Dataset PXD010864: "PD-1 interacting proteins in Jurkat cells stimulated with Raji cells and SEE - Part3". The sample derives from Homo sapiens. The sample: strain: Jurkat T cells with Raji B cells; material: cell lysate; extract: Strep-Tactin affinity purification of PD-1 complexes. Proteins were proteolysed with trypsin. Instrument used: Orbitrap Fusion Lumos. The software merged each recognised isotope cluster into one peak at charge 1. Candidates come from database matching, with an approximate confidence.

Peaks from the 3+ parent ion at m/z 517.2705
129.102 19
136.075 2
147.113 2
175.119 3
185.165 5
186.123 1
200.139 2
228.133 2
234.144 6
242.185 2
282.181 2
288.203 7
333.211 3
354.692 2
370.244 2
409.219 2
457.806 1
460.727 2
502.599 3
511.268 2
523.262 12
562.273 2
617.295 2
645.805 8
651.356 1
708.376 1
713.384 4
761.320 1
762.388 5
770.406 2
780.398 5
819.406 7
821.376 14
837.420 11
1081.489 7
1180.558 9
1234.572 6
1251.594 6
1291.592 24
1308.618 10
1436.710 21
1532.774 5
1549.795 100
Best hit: LKQVEDEK[+57.0215]NSFR (60%); alternatively LKQVED[+57.0215]EKNSFR (5%); alternatively something unlisted (35%)
The doubt is over which residue is modified.
Neutral mass: 1548.790 Da
Peak annotations for the first candidate:
m/z 1549.80: precursor
m/z 1291.59: y10-NH3
m/z 1436.71: y11
m/z 523.26: y4
m/z 837.42: y6
m/z 1308.62: y10
m/z 1180.56: y9
m/z 645.81: y10-H2O 2+
m/z 1081.49: y8
m/z 819.41: y6-H2O
m/z 713.38: b6
m/z 175.12: y1
m/z 242.19: b2
m/z 409.22: y3
m/z 354.69: y5 2+
m/z 370.24: b3
m/z 511.27: precursor-H2O 3+
m/z 708.38: y5